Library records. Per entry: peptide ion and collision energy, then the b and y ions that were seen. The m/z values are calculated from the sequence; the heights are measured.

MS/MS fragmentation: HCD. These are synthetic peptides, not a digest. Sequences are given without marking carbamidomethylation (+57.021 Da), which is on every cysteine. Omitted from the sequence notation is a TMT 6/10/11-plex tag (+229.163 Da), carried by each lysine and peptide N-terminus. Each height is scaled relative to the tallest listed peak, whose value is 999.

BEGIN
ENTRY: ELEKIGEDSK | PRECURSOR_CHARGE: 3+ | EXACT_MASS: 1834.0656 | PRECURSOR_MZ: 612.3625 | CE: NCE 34
#peak_mz	Abund	label
359.213	669	b(1)
376.276	569	y(1)
463.308	999	y(2)
472.297	270	b(2)
479.802	350	b(4)^2
536.344	110	b(5)^2
564.855	40	b(6)^2
578.335	220	y(3)
601.339	410	b(3)
617.874	230	y(7)^2
629.376	100	b(7)^2
682.395	60	y(8)^2
686.890	519	b(8)^2
707.377	100	y(4)
730.406	80	b(9)^2
738.937	170	y(9)^2
764.399	669	y(5)
877.483	370	y(6)
958.597	80	b(4)
1071.681	40	b(5)
1372.772	40	b(8)
END

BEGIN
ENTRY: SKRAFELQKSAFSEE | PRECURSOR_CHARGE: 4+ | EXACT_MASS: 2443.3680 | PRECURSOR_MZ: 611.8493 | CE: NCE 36
#peak_mz	Abund	label
148.060	659	y(1)
277.103	100	y(2)
277.525	30	b(3)^3
350.227	10	b(5)^3
364.135	130	y(3)
393.241	140	b(6)^3
415.784	20	b(3)^2
430.936	40	b(7)^3
451.303	10	b(4)^2
473.622	90	b(8)^3
511.203	40	y(4)
589.358	90	b(6)^2
592.708	280	b(9)^3
621.719	350	b(10)^3
645.398	999	b(11)^3
694.421	699	b(12)^3
709.930	30	b(8)^2
723.431	420	b(13)^3
766.446	310	b(14)^3
1026.531	10	y(7)
END

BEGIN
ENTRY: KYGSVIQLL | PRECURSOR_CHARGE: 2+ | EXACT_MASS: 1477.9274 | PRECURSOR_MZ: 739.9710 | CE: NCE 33
#peak_mz	Abund	label
132.102	30	y(1)
245.186	50	y(2)
373.245	30	y(3)
447.776	60	b(4)^2
497.310	280	b(5)^2
553.852	390	b(6)^2
587.428	20	b(1)
617.882	999	b(7)^2
674.424	270	b(8)^2
894.545	10	b(4)
993.613	30	b(5)
1106.697	40	b(6)
1234.756	20	b(7)
END

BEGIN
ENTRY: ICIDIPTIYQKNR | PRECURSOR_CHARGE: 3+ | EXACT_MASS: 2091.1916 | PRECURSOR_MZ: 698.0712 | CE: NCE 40
#peak_mz	Abund	label
175.119	150	y(1)
289.162	30	y(2)
323.714	10	y(3)^2
343.254	230	b(1)
387.743	10	y(4)^2
469.274	30	y(5)^2
503.285	280	b(2)
525.817	30	y(6)^2
576.340	10	y(7)^2
616.369	110	b(3)
624.867	240	y(8)^2
646.420	40	y(3)
681.409	180	y(9)^2
731.396	999	b(4)
738.922	20	y(10)^2
774.478	50	y(4)
795.464	20	y(11)^2
844.480	310	b(5)
875.480	50	y(12)^2
937.542	160	y(5)
941.533	20	b(6)
959.547	40	b(12)^2
1042.580	50	b(7)
1050.626	60	y(6)
1151.673	90	y(7)
1155.665	20	b(8)
1248.726	450	y(8)
1361.810	50	y(9)
1476.837	50	y(10)
1589.921	10	y(11)
END

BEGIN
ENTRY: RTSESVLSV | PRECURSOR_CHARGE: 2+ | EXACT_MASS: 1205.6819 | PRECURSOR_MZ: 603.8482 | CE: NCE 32
#peak_mz	Abund	label
118.086	70	y(1)
205.118	490	y(2)
318.202	60	y(3)
352.200	90	b(4)^2
395.716	190	b(5)^2
445.251	539	b(6)^2
501.793	999	b(7)^2
545.309	659	b(8)^2
703.394	30	b(4)
790.426	80	b(5)
889.494	300	b(6)
1002.578	220	b(7)
1089.610	30	b(8)
END

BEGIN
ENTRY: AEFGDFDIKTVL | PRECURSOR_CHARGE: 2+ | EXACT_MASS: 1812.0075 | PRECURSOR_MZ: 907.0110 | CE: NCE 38
#peak_mz	Abund	label
231.170	60	y(2)
301.207	430	b(1)
430.250	719	b(2)
577.318	220	b(3)
634.340	100	b(4)
689.476	370	y(4)
741.406	659	b(9)^2
749.367	729	b(5)
791.930	500	b(10)^2
802.560	569	y(5)
841.464	280	b(11)^2
896.435	100	b(6)
917.587	90	y(6)
1011.462	999	b(7)
1064.655	230	y(7)
1124.546	190	b(8)
1179.682	40	y(8)
1236.704	130	y(9)
1383.772	90	y(10)
1512.815	70	y(11)
END

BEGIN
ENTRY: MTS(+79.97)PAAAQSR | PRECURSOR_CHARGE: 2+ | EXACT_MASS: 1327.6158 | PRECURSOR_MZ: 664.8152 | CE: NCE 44
#peak_mz	Abund	label
175.119	999	y(1)
262.151	210	y(2)
361.211	569	b(1)
390.210	60	y(3)
461.247	200	y(4)
462.258	220	b(2)
532.284	290	y(5)
603.321	90	y(6)
629.257	40	b(3)
700.374	829	y(7)
797.347	50	b(5)
END

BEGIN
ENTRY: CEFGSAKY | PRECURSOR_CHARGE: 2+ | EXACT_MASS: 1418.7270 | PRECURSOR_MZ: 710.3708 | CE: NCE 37
#peak_mz	Abund	label
182.081	290	y(1)
390.201	689	b(1)
519.243	999	b(2)
539.339	779	y(2)
610.376	420	y(3)
619.834	579	b(7)^2
666.312	599	b(3)
697.408	350	y(4)
723.333	480	b(4)
754.430	759	y(5)
810.365	639	b(5)
881.402	629	b(6)
901.498	899	y(6)
1030.541	639	y(7)
END

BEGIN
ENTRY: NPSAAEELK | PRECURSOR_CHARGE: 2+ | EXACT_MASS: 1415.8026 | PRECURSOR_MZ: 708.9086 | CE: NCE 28
#peak_mz	Abund	label
344.213	999	b(1)
376.276	220	y(1)
441.266	30	b(2)
489.360	200	y(2)
528.298	70	b(3)
537.306	110	y(8)^2
599.335	100	b(4)
618.402	150	y(3)
670.372	80	b(5)
747.445	80	y(4)
799.415	90	b(6)
818.482	110	y(5)
889.519	60	y(6)
928.457	130	b(7)
976.551	40	y(7)
1041.541	70	b(8)
1073.604	470	y(8)
END

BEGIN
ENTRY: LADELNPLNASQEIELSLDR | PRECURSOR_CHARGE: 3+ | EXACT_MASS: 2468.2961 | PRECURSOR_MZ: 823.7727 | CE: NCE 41
#peak_mz	Abund	label
175.119	480	y(1)
290.146	50	y(2)
343.254	300	b(1)
403.230	40	y(3)
414.291	110	b(2)
490.262	130	y(4)
529.318	490	b(3)
658.361	819	b(4)
732.389	120	y(6)
771.445	500	b(5)
845.473	200	y(7)
885.488	999	b(6)
974.515	130	y(8)
1102.574	70	y(9)
1189.606	120	y(10)
1209.668	50	b(9)
1260.643	60	y(11)
1374.686	180	y(12)
END

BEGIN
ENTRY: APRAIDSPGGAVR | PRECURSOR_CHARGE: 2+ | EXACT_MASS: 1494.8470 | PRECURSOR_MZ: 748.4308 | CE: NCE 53
#peak_mz	Abund	label
175.119	999	y(1)
274.187	70	y(2)
301.207	829	b(1)
345.224	40	y(3)
398.260	20	b(2)
402.246	40	y(4)
427.258	250	b(6)^2
459.267	60	y(5)
470.774	30	b(7)^2
547.811	80	b(9)^2
554.361	110	b(3)
556.320	140	y(6)
576.322	30	b(10)^2
643.352	350	y(7)
738.482	30	b(5)
758.379	20	y(8)
853.509	160	b(6)
940.541	20	b(7)
942.500	20	y(10)
1195.654	20	y(12)
END

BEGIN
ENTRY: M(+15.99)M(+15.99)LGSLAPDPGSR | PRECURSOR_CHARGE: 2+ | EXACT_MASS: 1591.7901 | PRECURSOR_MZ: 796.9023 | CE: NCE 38
#peak_mz	Abund	label
175.119	40	y(1)
377.206	20	b(1)
416.225	999	y(4)
956.480	10	y(10)
END